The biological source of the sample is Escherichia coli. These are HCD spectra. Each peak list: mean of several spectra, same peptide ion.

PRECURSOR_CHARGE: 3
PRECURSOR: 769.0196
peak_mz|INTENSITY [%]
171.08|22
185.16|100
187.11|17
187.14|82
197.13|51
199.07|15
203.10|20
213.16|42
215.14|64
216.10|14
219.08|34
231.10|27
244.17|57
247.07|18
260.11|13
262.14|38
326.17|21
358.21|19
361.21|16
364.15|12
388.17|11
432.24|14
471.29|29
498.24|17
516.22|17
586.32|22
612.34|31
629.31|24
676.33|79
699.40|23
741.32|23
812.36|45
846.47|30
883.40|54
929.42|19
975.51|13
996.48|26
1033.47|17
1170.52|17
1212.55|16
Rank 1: ITESEFLWQHN[+0.9840]QDPM[+15.9949]AVDK
Conf.: 0.60
Other contenders: ITESEFLWQ[+0.9840]HNQDPM[+15.9949]AVDK (0.30)
From protein: Transaldolase B (talB, P0A870)
Protein's organism: Escherichia coli
Ions assigned (top candidate):
187.14 a(2)
197.13 b(2)-18
215.14 b(2)
262.14 y(2)
326.17 b(3)-18
361.21 y(3)
364.15 SEF internal
432.24 y(4)
612.34 y(6)-64
676.33 y(6)
929.42 y(15)-17^2